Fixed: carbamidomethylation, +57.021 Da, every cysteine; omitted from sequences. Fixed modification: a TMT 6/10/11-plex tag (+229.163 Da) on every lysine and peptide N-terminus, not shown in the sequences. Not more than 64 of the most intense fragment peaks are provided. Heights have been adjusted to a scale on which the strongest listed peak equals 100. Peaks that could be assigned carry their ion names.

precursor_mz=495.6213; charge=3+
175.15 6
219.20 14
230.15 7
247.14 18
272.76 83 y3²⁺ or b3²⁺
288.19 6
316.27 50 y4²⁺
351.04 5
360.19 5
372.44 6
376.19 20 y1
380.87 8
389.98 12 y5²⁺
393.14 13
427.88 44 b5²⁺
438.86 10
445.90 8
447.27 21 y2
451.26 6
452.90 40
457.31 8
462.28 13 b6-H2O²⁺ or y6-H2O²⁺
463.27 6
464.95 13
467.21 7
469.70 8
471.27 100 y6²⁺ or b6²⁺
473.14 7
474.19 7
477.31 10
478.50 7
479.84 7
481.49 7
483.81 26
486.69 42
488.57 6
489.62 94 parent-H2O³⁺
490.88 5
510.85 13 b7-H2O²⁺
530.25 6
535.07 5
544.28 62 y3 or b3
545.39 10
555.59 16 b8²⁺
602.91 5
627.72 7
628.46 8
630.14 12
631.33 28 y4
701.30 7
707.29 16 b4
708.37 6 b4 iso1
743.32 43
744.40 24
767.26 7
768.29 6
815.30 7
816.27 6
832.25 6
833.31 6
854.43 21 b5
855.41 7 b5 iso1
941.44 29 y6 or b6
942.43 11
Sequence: VSQYFSPAK (prob. 99%)
Molecular formula: C64[13C]8H111N13[15N]2O18
Precursor mass error: -1.3 ppm
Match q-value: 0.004
Neutral mass: 1483.842 Da
Termini: one end was not made by the enzyme

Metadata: Organism of origin: Sus scrofa domesticus. The study compares lung proteomes of control pigs and pigs that breathed hydrogen sulfide, using this as a test case for MS2, SPS-MS3 and real-time-search MS3 acquisition of TMT-labelled peptides. All conditions are pooled in one TMT 11-plex, so each run holds a mix of control and H2S samples and differs only in acquisition method. Recorded for this sample: material: lung tissue; tmt mix: control and hydrogen sulfide inhalation lung samples; fraction: fraction 4. The proteins underwent trypsin digestion. For these measurements the instrument was Orbitrap Fusion Lumos and fragmentation was done by CID. Fragment tolerance: 0.5 m/z.